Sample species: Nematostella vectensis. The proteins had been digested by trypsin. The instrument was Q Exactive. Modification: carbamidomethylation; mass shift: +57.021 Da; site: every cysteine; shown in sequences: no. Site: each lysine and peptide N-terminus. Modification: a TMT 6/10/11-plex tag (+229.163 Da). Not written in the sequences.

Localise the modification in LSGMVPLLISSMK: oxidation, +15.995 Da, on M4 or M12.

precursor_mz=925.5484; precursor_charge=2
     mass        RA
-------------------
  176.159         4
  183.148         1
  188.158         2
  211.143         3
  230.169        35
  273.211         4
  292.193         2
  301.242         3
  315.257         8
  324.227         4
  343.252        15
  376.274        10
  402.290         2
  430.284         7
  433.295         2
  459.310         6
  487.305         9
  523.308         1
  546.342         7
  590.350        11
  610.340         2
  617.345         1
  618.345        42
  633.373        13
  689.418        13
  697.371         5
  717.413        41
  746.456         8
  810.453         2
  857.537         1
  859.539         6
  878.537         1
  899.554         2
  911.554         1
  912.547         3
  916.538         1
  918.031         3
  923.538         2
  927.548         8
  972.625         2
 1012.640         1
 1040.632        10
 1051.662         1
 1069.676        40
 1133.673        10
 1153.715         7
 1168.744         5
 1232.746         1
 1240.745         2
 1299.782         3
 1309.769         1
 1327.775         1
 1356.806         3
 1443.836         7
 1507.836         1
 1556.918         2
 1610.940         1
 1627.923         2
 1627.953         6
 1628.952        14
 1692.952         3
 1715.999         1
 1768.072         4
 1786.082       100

It is on M12, making the peptide LSGMVPLLISSM[Oxidation]K. Putting the modification on M12 matches b4 at 618.345, b5 at 717.413 and b8 at 1040.632; putting it on M4 does not.

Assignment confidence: 0.99
Peak annotations:
230.169	intact tag
315.257	a1
324.227	int. PLL
343.252	b1
376.274	y1
402.290	a2
430.284	b2
459.310	a3
487.305	b3
523.308	y2
546.342	y3-CH4SO
590.350	a4
610.340	y3
618.345	b4
633.373	y4-CH4SO
689.418	a5
697.371	y4
717.413	b5
746.456	y5-CH4SO
810.453	y5
859.539	y6-CH4SO
899.554	a7
916.538	precursor-H2O++
923.538	y6
927.548	b7
972.625	y7-CH4SO
1012.640	a8
1040.632	b8
1069.676	y8-CH4SO
1133.673	y8
1153.715	b9
1168.744	y9-CH4SO
1232.746	y9
1240.745	b10
1299.782	a11
1309.769	b11-H2O
1327.775	b11
1356.806	y11-CH4SO
1443.836	y12-CH4SO
1507.836	y12